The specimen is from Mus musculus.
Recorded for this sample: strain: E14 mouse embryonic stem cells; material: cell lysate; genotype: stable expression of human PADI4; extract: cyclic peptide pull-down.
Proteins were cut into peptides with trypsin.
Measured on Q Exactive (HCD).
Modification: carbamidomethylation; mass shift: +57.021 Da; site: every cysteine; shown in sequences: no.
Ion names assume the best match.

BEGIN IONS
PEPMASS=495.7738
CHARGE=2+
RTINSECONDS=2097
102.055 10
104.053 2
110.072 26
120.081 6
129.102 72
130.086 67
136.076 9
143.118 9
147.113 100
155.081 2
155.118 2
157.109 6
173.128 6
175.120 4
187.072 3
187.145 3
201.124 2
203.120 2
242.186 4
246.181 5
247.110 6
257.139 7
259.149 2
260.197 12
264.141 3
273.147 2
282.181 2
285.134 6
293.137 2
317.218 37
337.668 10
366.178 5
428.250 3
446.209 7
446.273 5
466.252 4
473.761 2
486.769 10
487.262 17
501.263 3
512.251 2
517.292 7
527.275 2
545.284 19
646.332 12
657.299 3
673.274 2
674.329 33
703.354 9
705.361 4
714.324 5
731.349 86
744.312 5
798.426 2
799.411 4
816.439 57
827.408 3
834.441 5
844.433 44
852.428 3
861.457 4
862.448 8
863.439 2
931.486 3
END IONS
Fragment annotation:
147.113,y(1)+ +K
260.197,y(2)+ +L
317.218,y(3)+ +G
834.441,y(8)+
545.284,b(5)+
273.147,b(5)++
674.329,b(6)+ +E
337.668,b(6)++
731.349,b(7)+ +G
366.178,b(7)++
844.433,b(8)+ +L
129.102,y(1)-H2O+
130.086,y(1)-NH3+
242.186,y(2)-H2O+
428.250,y(4)-H2O+
527.275,b(5)-H2O+
264.141,b(5)-H2O++
657.299,b(6)-NH3+
714.324,b(7)-NH3+
827.408,b(8)-NH3+
517.292,a(5)+
646.332,a(6)+
703.354,a(7)+
816.439,a(8)+
486.769,precursor-H2O++
487.262,precursor-NH3++
173.128,internal-TV-CO
187.072,internal-EG
201.124,internal-TV
102.055,immonium E
104.053,immonium M
Putative peptide: RGMTVEGLK (0.99)
PTMs: none; Elemental formula: C41H75N13O13S; Calculated mass: 989.5328 Da; Protein's organism: Mus musculus